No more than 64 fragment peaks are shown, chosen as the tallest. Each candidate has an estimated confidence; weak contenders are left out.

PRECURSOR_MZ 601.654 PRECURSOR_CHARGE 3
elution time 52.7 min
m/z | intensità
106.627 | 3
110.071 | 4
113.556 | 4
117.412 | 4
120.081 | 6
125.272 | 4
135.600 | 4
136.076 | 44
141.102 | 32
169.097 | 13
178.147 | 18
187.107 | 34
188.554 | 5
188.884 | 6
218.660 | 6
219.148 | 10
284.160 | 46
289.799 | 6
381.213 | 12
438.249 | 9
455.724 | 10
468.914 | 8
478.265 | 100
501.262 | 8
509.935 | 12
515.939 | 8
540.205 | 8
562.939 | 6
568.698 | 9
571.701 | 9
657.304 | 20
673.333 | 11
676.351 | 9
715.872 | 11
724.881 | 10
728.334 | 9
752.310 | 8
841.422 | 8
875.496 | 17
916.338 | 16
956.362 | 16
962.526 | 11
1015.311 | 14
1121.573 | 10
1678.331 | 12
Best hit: APSTYAHLSPAKTPPPPA (0.90)
Modifications: none | Monoisotopic mass: 1801.9363 Da | Explained intensity: 55% | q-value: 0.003 | Organism: Homo sapiens
Peaks accounted for:
* 478.265 = y5
* 284.160 = y3
* 136.076 = immonium Y
* 187.107 = y2
* 141.102 = a2
* 875.496 = y9
* 169.097 = b2
* 381.213 = y4
* 962.526 = y10
* 455.724 = b9-H2O++
* 438.249 = y9++
* 728.334 = b7
* 841.422 = b8
* 110.071 = immonium H

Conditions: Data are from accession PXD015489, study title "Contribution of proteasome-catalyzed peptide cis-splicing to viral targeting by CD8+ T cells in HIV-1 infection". Material from Homo sapiens was analysed. Sample details: strain: CD4.221 HLA-C*03:03 transfectant; material: B cell line cells; treatment: HIV-1 NL4-3 infection; extract: HLA class I-bound peptides (W6/32 immunoprecipitation). These are peptides measured without any protease digest. Recorded on Orbitrap Fusion Lumos.